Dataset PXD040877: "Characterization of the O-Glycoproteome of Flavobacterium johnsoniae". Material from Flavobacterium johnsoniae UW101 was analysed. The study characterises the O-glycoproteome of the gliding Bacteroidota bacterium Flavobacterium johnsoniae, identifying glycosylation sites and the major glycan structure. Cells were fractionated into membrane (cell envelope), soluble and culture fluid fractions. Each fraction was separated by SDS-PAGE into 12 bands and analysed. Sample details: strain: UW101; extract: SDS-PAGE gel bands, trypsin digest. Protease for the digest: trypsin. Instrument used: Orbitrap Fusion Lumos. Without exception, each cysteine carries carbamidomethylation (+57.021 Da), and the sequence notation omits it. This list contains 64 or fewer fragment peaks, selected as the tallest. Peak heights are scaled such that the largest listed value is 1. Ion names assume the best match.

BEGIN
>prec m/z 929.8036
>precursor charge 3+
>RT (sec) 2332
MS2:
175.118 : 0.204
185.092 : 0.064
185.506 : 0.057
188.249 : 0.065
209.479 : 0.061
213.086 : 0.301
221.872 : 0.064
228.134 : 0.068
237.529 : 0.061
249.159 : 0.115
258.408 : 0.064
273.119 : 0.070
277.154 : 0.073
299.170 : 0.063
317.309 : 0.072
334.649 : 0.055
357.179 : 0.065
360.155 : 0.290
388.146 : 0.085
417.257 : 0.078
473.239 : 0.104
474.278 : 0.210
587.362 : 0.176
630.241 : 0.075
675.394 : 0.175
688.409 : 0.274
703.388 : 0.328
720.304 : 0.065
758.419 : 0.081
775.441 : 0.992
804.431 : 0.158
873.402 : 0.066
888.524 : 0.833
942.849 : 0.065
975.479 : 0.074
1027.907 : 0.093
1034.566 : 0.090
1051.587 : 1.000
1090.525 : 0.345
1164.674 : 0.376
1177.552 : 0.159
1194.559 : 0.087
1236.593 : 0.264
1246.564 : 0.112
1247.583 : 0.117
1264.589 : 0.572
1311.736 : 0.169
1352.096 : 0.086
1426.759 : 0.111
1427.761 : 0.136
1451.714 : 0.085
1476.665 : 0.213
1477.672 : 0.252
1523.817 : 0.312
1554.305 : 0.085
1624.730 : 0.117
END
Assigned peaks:
- 175.118: y1 +R
- 417.257: y3 +NK
- 474.278: y4 +G
- 587.362: y5 +I
- 688.409: y6 +T
- 775.441: y7 +S
- 888.524: y8 +L
- 1051.587: y9 +Y
- 1164.674: y10 +L
- 1311.736: y11 +F
- 1426.759: y12 +D
- 1523.817: y13 +P
- 703.388: b7
- 804.431: b8 +T
- 1090.525: b11 +GND
- 1177.552: b12 +S
- 1264.589: b13 +S
- 1476.665: b15 +PD
- 758.419: y7-17
- 1034.566: y9-17
- 675.394: a7
- 1236.593: a13
- 185.092: int. SP
- 213.086: int. PD
- 249.159: int. LY-28
- 273.119: int. TGN
- 277.154: int. LY
- 360.155: int. PDF
- 388.146: int. TGND
- 473.239: int. PDFL
- 1427.761: y12 isotope
- 1477.672: b15 isotope
Sequence: IRGGYGVTGNDSSPDFLYLSTIGNKR 99%
Modifications: none
Formula: C122H191N35O40
Calculated mass: 2786.3988 Da
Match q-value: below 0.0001
Protein's organism: Flavobacterium johnsoniae
Residues whose order the peaks leave open: I1-V7, G9-D11, N24-K25